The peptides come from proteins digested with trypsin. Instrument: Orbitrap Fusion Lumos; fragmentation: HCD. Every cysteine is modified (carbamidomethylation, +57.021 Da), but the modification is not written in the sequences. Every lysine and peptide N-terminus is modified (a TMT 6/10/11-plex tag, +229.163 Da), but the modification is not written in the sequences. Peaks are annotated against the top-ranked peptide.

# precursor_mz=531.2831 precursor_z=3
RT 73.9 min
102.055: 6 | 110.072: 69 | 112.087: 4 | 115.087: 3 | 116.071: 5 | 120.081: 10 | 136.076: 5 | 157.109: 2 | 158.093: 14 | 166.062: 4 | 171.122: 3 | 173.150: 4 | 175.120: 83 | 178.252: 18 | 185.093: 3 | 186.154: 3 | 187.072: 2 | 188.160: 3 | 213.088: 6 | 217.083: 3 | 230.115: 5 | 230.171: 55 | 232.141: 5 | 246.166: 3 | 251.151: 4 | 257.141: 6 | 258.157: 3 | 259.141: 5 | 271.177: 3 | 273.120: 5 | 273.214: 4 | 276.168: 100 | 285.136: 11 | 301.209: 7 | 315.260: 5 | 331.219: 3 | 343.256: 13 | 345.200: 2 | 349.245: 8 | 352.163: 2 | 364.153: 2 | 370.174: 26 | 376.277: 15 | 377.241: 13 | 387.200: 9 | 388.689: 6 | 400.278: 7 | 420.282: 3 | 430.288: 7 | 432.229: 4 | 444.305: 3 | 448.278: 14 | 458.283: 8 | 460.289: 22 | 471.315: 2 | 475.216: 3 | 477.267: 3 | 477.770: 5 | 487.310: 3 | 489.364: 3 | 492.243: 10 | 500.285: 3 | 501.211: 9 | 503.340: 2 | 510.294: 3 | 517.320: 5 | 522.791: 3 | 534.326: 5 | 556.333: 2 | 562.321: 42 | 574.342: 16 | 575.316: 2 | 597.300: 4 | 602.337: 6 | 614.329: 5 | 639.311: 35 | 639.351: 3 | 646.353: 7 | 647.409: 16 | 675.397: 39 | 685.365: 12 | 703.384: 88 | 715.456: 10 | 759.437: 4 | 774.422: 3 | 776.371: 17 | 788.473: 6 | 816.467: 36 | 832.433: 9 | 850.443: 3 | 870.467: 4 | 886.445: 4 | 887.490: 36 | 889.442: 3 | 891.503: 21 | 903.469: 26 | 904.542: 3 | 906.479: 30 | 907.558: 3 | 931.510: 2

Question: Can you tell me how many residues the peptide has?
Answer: Its length is 12 residues.

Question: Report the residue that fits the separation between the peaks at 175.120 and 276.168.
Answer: With a residue mass of 101.048, threonine (T) matches the gap of 101.048.

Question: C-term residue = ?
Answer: Arginine (R).

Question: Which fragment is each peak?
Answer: [(175.12, "y1"), (276.17, "y2"), (492.24, "y4"), (639.31, "y5"), (776.37, "y6"), (388.69, "y6 2+"), (343.26, "b1"), (430.29, "b2"), (517.32, "b3"), (574.34, "b4"), (703.38, "b5"), (816.47, "b6"), (477.27, "b7 2+"), (157.11, "y1-H2O"), (158.09, "y1-NH3"), (258.16, "y2-H2O"), (259.14, "y2-NH3"), (475.22, "y4-NH3"), (556.33, "b4-H2O"), (315.26, "a1"), (788.47, "a6"), (187.07, "int. GE"), (217.08, "int. TD"), (251.15, "int. IH"), (257.14, "int. HF-CO"), (285.14, "int. HF"), (364.15, "int. FTD"), (501.21, "int. HFTD"), (102.06, "immonium E"), (110.07, "immonium H"), (112.09, "immonium R-NH3"), (120.08, "immonium F"), (230.17, "cleaved tag")]

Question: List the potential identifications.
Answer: LSSGEIHFTDTR
Confidence: 99%